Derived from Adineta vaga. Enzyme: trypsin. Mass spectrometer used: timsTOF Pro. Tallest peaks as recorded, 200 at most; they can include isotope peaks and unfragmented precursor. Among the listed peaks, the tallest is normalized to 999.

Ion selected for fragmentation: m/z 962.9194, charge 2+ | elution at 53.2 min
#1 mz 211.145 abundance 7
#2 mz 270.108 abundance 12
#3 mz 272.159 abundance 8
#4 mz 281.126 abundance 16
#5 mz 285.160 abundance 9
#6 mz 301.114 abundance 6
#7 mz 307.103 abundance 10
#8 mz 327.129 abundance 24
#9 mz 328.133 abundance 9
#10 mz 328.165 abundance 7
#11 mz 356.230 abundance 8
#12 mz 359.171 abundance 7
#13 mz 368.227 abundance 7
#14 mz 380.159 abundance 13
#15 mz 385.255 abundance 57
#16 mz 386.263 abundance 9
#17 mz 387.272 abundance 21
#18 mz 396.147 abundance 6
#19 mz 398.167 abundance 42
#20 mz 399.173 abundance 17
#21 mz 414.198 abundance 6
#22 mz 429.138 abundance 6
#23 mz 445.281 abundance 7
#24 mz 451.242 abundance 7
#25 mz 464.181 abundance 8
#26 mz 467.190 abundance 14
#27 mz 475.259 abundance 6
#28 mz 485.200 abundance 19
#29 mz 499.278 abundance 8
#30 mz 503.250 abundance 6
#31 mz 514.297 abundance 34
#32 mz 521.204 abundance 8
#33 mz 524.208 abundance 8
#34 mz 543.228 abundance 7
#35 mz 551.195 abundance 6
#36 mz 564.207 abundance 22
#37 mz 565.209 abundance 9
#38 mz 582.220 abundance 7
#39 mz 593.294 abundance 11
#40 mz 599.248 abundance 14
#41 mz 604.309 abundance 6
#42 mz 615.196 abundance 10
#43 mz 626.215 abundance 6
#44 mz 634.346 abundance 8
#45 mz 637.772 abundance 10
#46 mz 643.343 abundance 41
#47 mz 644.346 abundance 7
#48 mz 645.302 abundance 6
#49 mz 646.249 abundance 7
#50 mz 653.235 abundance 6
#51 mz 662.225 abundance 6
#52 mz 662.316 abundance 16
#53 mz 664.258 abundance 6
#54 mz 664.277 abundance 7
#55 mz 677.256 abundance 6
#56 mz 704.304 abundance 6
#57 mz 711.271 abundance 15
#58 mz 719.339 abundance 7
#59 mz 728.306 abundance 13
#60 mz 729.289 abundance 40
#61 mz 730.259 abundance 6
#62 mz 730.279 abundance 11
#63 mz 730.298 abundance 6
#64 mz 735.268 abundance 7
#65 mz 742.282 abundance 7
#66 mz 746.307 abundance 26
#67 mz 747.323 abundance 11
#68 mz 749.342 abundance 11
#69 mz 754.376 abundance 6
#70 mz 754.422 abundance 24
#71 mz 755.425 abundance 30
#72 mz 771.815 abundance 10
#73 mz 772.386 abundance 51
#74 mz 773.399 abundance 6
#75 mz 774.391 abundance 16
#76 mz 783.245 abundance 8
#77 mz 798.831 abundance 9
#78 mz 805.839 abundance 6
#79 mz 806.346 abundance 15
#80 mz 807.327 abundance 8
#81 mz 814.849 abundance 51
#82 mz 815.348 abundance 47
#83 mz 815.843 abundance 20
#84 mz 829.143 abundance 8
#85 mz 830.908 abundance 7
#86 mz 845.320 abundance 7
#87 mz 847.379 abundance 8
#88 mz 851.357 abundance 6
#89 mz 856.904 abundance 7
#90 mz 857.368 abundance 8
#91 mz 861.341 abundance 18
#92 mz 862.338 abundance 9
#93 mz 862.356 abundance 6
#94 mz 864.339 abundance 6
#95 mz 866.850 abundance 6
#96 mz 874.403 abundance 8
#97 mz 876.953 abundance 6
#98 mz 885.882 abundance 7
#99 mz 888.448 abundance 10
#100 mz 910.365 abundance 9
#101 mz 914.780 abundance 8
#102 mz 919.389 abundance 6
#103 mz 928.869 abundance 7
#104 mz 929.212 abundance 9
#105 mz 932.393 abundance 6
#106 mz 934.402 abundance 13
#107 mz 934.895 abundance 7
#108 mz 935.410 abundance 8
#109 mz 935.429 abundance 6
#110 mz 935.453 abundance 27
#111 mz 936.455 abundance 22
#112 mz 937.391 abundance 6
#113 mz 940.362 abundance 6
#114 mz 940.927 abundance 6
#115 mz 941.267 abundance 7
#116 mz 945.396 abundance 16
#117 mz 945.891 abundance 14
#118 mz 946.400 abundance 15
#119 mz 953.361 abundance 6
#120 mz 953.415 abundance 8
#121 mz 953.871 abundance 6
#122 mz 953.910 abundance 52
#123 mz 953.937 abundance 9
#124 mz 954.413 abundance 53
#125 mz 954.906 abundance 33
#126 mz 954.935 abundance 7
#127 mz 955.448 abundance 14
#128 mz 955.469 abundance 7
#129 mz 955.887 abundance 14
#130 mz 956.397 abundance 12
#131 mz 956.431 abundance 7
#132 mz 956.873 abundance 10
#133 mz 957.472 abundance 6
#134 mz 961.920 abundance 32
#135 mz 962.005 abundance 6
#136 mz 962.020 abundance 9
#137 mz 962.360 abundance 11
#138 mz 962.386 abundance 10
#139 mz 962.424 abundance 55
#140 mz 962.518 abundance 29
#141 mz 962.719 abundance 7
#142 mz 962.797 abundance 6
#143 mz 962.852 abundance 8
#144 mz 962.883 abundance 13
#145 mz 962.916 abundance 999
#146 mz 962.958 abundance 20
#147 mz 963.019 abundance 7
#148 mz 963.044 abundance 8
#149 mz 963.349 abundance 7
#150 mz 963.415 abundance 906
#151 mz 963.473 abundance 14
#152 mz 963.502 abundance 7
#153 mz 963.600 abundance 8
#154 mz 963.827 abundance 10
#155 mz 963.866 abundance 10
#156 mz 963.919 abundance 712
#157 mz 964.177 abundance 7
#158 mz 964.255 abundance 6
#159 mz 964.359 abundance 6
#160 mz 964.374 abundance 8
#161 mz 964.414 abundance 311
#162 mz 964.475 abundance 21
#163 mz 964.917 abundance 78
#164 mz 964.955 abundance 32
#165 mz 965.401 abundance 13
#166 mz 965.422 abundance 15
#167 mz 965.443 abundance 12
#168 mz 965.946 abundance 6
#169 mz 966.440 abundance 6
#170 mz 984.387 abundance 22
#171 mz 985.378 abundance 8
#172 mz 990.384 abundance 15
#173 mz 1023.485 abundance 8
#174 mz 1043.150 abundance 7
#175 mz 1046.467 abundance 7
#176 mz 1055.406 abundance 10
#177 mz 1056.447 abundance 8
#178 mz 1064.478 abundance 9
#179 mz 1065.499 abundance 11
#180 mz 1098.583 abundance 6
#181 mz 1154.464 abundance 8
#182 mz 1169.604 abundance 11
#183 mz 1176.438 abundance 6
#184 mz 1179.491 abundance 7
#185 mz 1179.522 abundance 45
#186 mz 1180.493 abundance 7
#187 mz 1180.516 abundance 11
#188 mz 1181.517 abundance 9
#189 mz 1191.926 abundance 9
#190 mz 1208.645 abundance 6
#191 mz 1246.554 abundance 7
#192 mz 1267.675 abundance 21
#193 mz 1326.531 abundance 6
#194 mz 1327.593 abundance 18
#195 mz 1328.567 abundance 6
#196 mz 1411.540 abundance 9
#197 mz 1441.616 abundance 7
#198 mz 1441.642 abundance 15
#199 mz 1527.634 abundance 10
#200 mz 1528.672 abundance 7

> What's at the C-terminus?
Arginine, symbol R.

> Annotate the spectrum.
y3 +PLR 385.255, y4 +E 514.297, y5 +E 643.343, y6 +E 772.386, y7 +Y 935.453, y8 +E 1064.478, y9 +D 1179.522, y12 +SNF 1527.634, y14(2+) +DA 857.368, y15(2+) +G 885.882, y16(2+) +P 934.402, b4 327.129, b5 +A 398.167, b6 +S 485.200, b7 +N 599.248, b8 +F 746.307, b9 +D 861.341, b10 +E 990.384, b13 +YEE 1411.540, y3-NH3 368.227, y6-H2O 754.376, y8-H2O 1046.467, b5-H2O 380.159, b6-H2O 467.190, b7-NH3 582.220, b8-H2O 728.306, b8-NH3 729.289, a10 962.386, precursor-H2O(2+) 953.910, precursor(2+) 962.916, internal-PL 211.145, internal-PGD 270.108, internal-SNFD 464.181, b4 iso1 328.133, b5 iso1 399.173, y5 iso1 644.346, b8-NH3 iso1 730.298, b9 iso1 862.338, y7 iso1 936.455, precursor-H2O(2+) iso1 954.413, precursor-H2O(2+) iso2 954.906, y9 iso1 1180.516, y9 iso2 1181.517

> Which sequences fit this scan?
GPGDASNFDEYEEEPLR
Match probability: 99%

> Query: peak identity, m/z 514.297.
At m/z 514.297 the ion is y4, which denotes the last 4 residues (EPLR), charge 1+.

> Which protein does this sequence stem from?
cAMP-dependent protein kinase catalytic subunit (XAT740_LOCUS20621, A0A814SE25, Adineta ricciae), residues 390 to 406; the same sequence is also encoded elsewhere (other genes: 2).